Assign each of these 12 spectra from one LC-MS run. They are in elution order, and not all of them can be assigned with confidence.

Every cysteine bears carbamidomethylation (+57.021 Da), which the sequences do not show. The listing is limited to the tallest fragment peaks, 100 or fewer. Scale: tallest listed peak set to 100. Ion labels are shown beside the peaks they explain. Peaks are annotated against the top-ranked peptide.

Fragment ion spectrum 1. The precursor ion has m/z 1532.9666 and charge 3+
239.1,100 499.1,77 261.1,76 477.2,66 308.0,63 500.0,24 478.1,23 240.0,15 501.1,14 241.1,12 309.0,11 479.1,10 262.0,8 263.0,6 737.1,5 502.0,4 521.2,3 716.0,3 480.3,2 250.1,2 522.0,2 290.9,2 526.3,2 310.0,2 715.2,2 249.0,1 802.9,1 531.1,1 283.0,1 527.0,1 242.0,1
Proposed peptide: no confident match
Neutral mass: 4595.878 Da

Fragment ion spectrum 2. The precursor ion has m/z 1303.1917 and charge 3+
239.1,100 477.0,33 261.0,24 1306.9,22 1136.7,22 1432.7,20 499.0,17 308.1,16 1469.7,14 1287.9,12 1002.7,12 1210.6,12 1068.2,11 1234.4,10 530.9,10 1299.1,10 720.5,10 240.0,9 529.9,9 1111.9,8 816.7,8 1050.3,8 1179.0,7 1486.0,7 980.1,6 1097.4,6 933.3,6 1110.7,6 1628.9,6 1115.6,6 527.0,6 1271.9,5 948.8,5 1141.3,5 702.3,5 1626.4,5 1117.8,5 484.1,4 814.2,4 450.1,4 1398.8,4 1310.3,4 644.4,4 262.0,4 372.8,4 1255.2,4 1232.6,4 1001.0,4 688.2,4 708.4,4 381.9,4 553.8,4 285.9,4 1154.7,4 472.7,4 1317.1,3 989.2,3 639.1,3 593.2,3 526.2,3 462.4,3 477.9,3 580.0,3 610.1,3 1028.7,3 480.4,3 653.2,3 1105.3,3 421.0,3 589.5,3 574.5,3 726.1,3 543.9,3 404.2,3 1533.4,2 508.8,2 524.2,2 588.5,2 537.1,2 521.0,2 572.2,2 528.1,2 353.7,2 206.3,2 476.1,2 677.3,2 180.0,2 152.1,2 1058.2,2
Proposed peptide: no reliable match
Neutral mass: 3906.553 Da

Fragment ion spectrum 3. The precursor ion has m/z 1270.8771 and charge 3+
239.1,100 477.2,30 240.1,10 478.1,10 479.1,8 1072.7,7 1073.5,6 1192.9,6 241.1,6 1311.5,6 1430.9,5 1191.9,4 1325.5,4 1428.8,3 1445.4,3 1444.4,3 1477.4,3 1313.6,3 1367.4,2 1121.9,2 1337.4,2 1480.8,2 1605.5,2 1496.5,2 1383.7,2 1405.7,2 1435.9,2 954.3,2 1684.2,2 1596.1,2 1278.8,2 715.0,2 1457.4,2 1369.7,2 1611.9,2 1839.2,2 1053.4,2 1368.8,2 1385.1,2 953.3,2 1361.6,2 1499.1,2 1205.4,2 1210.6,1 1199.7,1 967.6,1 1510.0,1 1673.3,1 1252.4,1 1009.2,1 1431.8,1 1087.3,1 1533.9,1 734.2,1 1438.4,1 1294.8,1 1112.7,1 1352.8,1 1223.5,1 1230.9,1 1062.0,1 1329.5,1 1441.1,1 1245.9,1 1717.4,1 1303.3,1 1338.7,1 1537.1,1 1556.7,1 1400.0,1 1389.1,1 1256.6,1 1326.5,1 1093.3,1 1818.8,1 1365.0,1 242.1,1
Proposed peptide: no reliable match
Neutral mass: 3809.609 Da

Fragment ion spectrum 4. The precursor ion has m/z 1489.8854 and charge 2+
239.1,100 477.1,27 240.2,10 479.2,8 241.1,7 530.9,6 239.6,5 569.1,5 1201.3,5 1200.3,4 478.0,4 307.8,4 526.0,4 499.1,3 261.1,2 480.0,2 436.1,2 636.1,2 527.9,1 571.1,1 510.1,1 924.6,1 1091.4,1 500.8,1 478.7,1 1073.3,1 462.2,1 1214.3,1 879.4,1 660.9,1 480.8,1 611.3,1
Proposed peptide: unknown
Neutral mass: 2977.756 Da

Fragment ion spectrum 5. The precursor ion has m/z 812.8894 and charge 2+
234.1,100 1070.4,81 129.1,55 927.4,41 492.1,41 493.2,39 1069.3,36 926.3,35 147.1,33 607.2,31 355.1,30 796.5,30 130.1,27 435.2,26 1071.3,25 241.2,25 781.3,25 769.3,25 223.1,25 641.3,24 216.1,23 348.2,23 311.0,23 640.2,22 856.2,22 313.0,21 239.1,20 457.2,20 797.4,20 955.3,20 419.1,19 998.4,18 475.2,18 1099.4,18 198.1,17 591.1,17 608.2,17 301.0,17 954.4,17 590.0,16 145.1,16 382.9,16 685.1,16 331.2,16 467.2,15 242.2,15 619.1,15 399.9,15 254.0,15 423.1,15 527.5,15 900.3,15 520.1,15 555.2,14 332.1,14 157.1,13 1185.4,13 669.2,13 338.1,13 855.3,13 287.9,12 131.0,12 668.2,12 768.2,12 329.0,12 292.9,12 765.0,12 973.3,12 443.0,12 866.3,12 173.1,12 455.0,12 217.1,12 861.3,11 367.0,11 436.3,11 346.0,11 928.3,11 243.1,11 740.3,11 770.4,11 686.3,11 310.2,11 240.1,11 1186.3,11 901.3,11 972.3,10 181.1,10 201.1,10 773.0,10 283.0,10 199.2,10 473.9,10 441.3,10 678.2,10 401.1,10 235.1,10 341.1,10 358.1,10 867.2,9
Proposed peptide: unknown
Neutral mass: 1623.764 Da

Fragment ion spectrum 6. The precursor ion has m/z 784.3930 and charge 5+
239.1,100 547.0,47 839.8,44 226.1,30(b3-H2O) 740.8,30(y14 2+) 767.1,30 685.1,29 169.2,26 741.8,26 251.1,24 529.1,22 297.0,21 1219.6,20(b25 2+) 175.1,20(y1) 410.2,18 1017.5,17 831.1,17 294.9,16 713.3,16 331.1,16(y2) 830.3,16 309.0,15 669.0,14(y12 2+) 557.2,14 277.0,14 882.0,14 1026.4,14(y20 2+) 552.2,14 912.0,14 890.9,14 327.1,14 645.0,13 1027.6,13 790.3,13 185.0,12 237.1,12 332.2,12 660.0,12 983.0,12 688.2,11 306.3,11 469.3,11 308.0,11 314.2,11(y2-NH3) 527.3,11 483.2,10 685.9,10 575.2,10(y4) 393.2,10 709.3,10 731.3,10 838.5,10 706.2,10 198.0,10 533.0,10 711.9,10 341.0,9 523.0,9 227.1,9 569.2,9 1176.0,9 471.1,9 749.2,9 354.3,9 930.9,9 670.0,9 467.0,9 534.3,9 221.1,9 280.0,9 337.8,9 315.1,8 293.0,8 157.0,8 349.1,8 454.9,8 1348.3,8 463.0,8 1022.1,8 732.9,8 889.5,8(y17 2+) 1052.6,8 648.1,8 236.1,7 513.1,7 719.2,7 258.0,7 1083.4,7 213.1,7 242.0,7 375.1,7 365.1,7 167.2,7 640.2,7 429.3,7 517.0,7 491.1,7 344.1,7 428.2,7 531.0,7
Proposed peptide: AATTTFLAPQPSPQASGQISGETPVGSGGTSTTKEEDRR (confidence 90%)
Neutral mass: 3916.929 Da

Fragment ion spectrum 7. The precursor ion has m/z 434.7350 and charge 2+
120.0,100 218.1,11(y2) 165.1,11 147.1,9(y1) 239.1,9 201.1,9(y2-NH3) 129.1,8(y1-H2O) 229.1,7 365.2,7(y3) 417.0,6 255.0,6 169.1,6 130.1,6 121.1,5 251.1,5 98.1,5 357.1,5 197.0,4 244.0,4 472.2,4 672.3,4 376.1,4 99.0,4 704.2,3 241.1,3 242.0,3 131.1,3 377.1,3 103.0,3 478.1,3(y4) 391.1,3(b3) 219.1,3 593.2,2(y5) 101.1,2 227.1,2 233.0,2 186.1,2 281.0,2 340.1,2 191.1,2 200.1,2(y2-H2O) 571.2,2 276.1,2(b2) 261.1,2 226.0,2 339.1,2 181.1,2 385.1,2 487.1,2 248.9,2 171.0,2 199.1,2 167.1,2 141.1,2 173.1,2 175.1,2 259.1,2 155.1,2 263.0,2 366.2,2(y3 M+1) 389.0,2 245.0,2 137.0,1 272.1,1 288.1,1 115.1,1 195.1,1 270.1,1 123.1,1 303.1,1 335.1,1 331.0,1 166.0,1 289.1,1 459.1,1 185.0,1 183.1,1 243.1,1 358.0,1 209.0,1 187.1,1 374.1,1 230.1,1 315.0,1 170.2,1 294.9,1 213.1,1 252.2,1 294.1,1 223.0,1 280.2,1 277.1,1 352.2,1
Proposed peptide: FQDLFAK (confidence 60%)
Neutral mass: 867.455 Da

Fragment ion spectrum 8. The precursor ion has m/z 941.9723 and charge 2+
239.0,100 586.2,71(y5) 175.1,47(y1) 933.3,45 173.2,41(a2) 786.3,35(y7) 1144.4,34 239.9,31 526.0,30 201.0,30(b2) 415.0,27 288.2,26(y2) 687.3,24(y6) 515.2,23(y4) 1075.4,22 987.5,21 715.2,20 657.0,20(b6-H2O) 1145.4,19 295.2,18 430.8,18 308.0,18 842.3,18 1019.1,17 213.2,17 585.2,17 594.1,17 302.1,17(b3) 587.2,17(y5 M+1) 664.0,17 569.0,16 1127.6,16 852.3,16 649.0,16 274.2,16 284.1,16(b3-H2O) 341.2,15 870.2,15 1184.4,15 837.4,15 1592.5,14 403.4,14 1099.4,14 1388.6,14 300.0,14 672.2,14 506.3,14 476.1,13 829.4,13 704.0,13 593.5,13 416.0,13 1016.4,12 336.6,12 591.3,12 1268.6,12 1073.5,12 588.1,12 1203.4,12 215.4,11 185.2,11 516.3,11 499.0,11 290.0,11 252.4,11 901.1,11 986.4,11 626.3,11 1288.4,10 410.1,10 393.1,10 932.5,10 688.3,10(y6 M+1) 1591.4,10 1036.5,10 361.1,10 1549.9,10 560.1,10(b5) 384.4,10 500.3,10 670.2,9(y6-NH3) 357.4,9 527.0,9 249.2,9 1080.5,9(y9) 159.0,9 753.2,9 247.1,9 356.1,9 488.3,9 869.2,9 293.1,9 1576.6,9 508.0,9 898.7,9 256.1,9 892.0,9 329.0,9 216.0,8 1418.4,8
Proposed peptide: SLTEEDQM(ox)FVTANLIR (confidence 99%)
Neutral mass: 1881.930 Da

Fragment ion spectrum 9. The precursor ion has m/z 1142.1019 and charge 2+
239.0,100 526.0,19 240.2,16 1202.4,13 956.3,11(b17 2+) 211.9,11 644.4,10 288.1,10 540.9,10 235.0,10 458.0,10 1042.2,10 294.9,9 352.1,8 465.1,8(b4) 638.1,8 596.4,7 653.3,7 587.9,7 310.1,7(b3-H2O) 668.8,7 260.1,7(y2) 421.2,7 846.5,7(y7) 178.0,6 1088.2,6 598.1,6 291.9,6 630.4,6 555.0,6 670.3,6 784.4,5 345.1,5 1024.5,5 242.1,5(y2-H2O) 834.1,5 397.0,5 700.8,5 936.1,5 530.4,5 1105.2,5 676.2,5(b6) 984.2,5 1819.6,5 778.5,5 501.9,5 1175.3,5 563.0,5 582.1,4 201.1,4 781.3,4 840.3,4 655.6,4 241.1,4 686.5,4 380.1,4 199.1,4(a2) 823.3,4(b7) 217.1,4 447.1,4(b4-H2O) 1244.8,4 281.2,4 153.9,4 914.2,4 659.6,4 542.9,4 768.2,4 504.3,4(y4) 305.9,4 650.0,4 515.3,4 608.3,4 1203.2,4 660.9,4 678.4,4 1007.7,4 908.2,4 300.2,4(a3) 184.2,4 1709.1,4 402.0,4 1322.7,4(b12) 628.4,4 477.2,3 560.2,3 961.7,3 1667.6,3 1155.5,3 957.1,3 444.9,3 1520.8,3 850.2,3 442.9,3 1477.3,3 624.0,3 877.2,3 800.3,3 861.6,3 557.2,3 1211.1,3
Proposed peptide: IITHPNFNGNTLDNDIMLIK (confidence 65%)
Neutral mass: 2282.189 Da

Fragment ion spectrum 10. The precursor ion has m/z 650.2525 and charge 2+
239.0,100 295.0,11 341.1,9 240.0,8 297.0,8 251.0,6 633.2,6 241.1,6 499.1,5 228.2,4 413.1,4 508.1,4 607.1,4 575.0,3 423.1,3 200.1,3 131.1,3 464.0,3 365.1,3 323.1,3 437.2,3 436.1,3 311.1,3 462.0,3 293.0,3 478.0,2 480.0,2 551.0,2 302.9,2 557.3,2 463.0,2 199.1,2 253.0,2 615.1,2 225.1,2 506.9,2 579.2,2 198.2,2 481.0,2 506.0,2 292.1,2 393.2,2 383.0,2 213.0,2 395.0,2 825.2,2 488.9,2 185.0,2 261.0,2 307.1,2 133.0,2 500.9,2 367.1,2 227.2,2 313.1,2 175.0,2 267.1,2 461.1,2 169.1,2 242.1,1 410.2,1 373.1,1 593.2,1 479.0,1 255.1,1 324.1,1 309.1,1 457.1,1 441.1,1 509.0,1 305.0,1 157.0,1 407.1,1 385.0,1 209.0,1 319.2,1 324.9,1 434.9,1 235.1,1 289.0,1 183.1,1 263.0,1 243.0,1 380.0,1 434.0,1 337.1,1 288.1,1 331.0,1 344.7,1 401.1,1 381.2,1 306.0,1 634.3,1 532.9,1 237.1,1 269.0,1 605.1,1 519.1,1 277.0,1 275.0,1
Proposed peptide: not identified
Neutral mass: 1298.490 Da

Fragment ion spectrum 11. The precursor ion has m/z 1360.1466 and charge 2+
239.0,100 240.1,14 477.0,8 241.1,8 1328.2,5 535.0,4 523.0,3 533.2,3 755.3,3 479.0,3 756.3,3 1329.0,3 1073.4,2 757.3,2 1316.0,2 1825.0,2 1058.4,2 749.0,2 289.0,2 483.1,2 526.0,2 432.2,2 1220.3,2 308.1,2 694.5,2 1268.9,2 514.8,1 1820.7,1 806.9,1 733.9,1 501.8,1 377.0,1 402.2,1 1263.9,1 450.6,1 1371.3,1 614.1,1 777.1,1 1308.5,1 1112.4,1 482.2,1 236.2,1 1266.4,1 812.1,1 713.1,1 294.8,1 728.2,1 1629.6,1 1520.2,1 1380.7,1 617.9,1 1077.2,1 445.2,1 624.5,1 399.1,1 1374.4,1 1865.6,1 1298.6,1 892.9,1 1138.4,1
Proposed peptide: unknown
Neutral mass: 2718.279 Da

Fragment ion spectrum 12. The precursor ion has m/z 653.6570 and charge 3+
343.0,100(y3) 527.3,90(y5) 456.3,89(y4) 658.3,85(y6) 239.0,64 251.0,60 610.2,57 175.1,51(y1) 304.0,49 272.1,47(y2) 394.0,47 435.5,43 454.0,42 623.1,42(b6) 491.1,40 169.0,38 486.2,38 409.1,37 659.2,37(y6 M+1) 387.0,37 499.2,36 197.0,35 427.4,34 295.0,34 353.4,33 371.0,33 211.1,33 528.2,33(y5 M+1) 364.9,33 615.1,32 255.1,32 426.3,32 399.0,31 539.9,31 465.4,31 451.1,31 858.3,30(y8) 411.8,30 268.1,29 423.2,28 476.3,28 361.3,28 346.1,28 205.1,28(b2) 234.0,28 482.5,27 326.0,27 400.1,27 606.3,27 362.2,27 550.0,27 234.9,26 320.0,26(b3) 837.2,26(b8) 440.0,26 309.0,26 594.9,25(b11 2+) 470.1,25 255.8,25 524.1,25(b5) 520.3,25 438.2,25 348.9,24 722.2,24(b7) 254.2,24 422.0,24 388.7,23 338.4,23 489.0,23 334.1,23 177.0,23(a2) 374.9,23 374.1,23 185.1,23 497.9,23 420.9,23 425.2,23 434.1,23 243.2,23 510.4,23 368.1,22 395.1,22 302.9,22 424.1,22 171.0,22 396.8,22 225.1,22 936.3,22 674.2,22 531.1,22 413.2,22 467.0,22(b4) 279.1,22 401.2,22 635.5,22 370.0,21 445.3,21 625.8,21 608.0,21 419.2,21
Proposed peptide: M(ox)GDFGVVDYTSLMALAPR (confidence 99%)
Neutral mass: 1957.949 Da

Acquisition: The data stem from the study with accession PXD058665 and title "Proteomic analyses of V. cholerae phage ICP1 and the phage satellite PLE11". Species listed for the study: Vibrio cholerae O1 biovar El Tor str. N16961 and Vibrio phage ICP1_2006_E. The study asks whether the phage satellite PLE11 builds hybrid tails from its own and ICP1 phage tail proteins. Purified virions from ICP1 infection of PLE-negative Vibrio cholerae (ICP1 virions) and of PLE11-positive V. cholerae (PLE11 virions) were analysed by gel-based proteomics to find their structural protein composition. Virions purified by micellar extraction, centrifugation and gel filtration; pooled fractions run on SDS-PAGE, lanes cut and trypsin digested in gel; nanoLC C18 140-min gradient, Orbitrap Fusion Lumos data-dependent top-20 MS/MS; PEAKS search. Sample conditions: strain: ICP1_2006_Dha_E deltaCRISPR deltacas2-3; material: purified ICP1 virions; genotype: PLE-negative host; treatment: infection with ICP1_2006_Dha_E deltaCRISPR deltacas2-3 at MOI 2.5. The sample was digested using trypsin. These are HCD spectra acquired on Orbitrap Fusion Lumos. The fragment scans are low resolution (about ±0.5 m/z).